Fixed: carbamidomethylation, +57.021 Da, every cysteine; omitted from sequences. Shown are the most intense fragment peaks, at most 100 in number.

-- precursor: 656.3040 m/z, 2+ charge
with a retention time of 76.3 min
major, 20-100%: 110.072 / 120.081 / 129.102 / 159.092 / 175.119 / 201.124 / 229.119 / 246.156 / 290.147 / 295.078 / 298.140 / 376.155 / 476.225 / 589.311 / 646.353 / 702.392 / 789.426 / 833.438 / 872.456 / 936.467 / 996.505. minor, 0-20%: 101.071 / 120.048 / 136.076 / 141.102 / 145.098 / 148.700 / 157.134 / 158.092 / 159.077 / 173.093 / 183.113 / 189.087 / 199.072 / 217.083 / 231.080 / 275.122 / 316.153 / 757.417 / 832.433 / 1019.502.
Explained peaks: 175.119 = y1, 201.124 = a2, 589.311 = y4, 789.426 = y6, 476.225 = y3, 936.467 = y7, 159.092 = imm(W), 702.392 = y5, 229.119 = b2, 290.147 = y2, 376.155 = b3, 295.078 = int(M[Oxidation]M[Oxidation]), 1019.502 = y8-CH4SO, 158.092 = y1-NH3
Ranking:
1. DLM[Oxidation]M[Oxidation]SILWDR: 0.90
Formula: C56H90N14O18S2 | Precursor error: -4.9 ppm | Share of listed intensity explained: 56% | Cleavages seen: 8 of 9 | Observed mass: 1310.593 Da

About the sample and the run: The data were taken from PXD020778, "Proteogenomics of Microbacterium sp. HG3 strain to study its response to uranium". Biological source: Microbacterium sp. Protein cleavage by trypsin. Instrument used: Q Exactive HF.